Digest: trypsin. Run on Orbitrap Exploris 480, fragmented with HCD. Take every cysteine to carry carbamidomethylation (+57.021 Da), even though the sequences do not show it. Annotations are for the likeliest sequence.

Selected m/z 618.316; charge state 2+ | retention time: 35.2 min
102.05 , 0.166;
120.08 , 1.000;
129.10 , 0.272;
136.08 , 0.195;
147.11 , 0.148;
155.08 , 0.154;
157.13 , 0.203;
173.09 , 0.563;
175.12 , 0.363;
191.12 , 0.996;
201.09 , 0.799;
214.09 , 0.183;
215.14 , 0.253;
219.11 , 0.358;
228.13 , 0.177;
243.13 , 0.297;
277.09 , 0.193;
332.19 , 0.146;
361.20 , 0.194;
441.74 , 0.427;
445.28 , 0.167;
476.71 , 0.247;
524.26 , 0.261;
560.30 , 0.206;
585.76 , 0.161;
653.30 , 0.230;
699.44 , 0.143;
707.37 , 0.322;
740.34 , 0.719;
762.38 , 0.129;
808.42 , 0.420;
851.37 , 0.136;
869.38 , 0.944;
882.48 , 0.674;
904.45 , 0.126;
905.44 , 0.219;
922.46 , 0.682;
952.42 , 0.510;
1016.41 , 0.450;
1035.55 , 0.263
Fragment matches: y1 +K = 147.11, y3 +NA = 332.19, y4 +L = 445.28, y5 +D = 560.30, y6 +F = 707.37, y7 +T = 808.42, y8 +N = 922.46, y9 +I = 1035.55, b2 +AE = 201.09, y1-H2O = 129.10, y8-NH3 = 905.44, a2 = 173.09, Imm-E = 102.05, Imm-F = 120.08
Ranked matches: {"AEINTFDLNAK": "99%"}
PTMs: none; Molecular formula: C54H86N14O19; Monoisotopic mass: 1234.6194 Da; Intensity explained: 38%; Cleavages seen: 8 of 10; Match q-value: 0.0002; From protein: Sugar ABC transporter substrate-binding protein (C0Q91_03930, A0A2A2UJC9); Organism: Streptomyces albidoflavus; Order not fixed by the main ion series: A1-E2, N9-A10
Likely interfering peptide: AFM(ox)ESEYWR [z=2] - y1 = 175.12, b2 = 219.11, y2 = 361.20, y3 = 524.26, y4 = 653.30, y5 = 740.34, y6 = 869.38, y7 = 1016.41